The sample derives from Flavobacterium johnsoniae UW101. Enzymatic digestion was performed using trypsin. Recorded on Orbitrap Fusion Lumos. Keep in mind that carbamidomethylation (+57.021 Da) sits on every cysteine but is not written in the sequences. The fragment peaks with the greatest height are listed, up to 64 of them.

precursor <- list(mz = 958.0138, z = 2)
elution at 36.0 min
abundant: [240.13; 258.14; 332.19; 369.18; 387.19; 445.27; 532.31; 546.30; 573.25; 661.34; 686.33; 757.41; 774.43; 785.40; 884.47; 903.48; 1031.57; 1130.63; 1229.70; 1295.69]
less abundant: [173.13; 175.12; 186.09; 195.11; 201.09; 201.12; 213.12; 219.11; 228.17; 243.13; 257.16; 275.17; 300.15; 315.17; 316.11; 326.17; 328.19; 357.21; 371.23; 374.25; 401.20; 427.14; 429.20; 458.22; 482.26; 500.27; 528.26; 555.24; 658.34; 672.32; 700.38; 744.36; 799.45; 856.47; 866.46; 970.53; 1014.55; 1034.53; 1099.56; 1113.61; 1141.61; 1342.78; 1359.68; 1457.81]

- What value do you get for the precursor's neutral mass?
  1914.013 Da, calculated as (m/z − 1.00728) × 2.

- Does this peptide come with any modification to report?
  None to report.

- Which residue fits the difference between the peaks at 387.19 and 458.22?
  The gap amounts to 71.03; the matching residue is alanine (A) at residue mass 71.04.

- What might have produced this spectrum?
  KEEADLVVKEIESLGQK
Match confidence: almost certain, 99%
Next best: none found

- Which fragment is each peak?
  1130.63 is y10, 332.19 is y3, 1031.57 is y9, 532.31 is y5, 258.14 is b2, 785.40 is b7, 884.47 is b8, 573.25 is b5, 240.13 is b2-H2O, 1229.70 is y11, 903.48 is y8, 774.43 is y7, 686.33 is b6, 757.41 is y7-NH3, 661.34 is y6, 445.27 is y4, 369.18 is b3-H2O, 387.19 is b3, 201.12 is internal SL, 658.34 is a6, 555.24 is b5-H2O, 201.09 is internal EA, 243.13 is internal EI, 275.17 is y2, 1342.78 is y12, 328.19 is internal DLV, 429.20 is internal EADL, 316.11 is internal EAD, 458.22 is b4, 500.27 is internal KEIE, 257.16 is y2-H2O, 1141.61 is b10, 1457.81 is y13, 357.21 is internal VKE, 300.15 is internal ADL, 173.13 is internal SL-CO, 186.09 is internal GQ, 315.17 is y3-NH3, 1014.55 is y9-NH3, 228.17 is internal VK, 1113.61 is y10-NH3, 371.23 is internal KEI, 856.47 is a8, 866.46 is b8-H2O